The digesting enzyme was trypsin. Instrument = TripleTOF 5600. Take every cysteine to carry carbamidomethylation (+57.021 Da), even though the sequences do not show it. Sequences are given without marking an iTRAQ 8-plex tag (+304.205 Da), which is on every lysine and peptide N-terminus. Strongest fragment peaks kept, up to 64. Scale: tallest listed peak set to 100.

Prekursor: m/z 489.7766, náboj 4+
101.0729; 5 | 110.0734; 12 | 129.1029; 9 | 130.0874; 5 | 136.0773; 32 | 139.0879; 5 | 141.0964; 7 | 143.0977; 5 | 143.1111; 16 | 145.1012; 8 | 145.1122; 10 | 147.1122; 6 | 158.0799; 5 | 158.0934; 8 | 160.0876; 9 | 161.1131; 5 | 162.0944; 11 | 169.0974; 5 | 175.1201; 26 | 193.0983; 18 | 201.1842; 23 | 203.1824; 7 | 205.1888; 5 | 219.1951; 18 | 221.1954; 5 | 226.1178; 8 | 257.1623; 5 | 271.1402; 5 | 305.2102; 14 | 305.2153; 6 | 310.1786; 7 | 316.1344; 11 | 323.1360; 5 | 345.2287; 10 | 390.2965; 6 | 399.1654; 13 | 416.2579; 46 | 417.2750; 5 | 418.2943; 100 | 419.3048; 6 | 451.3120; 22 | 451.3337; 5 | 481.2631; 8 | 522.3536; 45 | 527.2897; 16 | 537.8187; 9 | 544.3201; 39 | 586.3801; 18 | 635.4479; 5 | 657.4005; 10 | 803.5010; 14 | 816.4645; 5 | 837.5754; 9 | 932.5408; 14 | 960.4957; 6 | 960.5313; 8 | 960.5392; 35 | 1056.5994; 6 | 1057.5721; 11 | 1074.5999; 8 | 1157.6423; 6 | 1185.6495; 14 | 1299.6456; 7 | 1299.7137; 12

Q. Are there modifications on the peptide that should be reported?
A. No reportable modification.

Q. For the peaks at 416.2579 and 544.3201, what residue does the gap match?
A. The observed gap, 128.0622, agrees with the residue mass of glutamine (Q), 128.0586.

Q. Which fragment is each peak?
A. y1 175.1201 | y3 345.2287 | y4 416.2579 | y5 544.3201 | y6 657.4005 | b1 418.2943 | b5 960.5392 | b7 1185.6495 | b8 1299.7137 | y1-NH3 158.0934 | y2-NH3 257.1623 | y5-NH3 527.2897 | a1 390.2965 | a5 932.5408 | QAA internal 271.1402 | whole tag 305.2102

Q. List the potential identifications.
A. LRQEEPQNLQAAVR, probability 99%

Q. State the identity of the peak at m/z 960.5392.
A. The peak at m/z 960.5392 comes from b5, that is, the first 5 residues (LRQEE), charge 1+.

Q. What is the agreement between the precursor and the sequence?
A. The calculated value is m/z 489.7787, and the resulting error is -4.2 ppm.

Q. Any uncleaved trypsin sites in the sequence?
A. 1 (after R2).

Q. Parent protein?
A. Promyelocytic leukemia (PML, A0ABI7YN18), residues 355 to 368.